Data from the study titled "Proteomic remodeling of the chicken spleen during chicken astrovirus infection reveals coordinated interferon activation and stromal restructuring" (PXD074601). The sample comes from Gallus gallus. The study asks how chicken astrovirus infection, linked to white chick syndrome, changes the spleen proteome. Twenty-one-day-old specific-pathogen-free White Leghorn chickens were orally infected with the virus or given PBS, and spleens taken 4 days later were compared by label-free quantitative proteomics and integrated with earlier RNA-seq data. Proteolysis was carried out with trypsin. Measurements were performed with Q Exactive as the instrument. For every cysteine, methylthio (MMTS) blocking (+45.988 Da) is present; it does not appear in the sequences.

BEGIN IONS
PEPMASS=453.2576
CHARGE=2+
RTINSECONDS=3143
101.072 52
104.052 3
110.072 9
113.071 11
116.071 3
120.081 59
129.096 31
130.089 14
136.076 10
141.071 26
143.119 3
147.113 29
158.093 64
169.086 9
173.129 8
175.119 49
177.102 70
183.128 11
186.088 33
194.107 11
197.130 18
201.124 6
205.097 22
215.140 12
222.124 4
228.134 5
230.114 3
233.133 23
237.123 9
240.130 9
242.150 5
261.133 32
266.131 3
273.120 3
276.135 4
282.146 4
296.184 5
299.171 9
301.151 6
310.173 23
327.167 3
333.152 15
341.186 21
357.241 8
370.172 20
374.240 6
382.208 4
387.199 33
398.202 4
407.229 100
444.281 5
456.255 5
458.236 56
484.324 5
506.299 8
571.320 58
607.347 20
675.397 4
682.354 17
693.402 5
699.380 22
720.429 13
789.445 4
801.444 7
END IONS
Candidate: NAITVPYK
Conf.: 0.99
Other possibilities: none
Molecular formula: C42H68N10O12
Calculated mass: 904.5018 Da
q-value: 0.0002
Organism: Gallus gallus
Stretches of unproven order: N1-A2
Ion assignments:
- y1, 147.113
- y2, 310.173
- y3, 407.229
- y4, 506.299
- y5, 607.347
- y6, 720.429
- b2, 186.088
- b3, 299.171
- y1-NH3, 130.089
- b3-NH3, 282.146
- b4-H2O, 382.208
- a2, 158.093
- imm. Y, 136.076
Probably co-isolated: GFQIAPDR, 2+, precursor 452.24. Ions: y1 175.119, b2 205.097, y3 387.199, y4 458.236, y5 571.320, y6 699.380